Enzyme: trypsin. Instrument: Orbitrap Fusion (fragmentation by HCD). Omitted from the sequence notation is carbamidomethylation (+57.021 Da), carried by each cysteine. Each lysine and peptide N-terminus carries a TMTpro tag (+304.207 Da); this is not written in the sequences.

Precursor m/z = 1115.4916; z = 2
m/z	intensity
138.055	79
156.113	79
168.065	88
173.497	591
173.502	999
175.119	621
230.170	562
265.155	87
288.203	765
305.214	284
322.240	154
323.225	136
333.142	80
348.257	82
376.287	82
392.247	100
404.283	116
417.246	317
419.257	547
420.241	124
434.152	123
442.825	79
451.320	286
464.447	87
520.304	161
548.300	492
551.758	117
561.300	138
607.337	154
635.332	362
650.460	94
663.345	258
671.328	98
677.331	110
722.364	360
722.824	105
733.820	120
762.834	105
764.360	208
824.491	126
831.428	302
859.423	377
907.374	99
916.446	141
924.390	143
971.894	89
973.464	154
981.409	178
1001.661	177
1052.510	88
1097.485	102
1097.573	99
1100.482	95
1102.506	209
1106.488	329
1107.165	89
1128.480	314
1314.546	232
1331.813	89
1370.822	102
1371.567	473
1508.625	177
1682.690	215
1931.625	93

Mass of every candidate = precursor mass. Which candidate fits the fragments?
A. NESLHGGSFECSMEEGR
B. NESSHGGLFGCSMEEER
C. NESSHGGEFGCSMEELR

C fits best. Tally of matched b and y ions: 5 for A, 12 for B and 24 for C.

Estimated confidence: near certain
Assigned peaks: 175.119 -> y1, 288.203 -> y2, 417.246 -> y3, 677.331 -> y5, 764.360 -> y6, 924.390 -> y7, 981.409 -> y8, 1128.480 -> y9, 1314.546 -> y11, 1371.567 -> y12, 1508.625 -> y13, 1682.690 -> y15, 419.257 -> b1, 548.300 -> b2, 635.332 -> b3, 722.364 -> b4, 859.423 -> b5, 916.446 -> b6, 973.464 -> b7, 1102.506 -> b8, 551.758 -> b8++, 733.820 -> b11++, 907.374 -> b14++, 971.894 -> b15++, 520.304 -> a2, 607.337 -> a3, 831.428 -> a5, 1106.488 -> prec-H2O++, 305.214 -> cleaved tag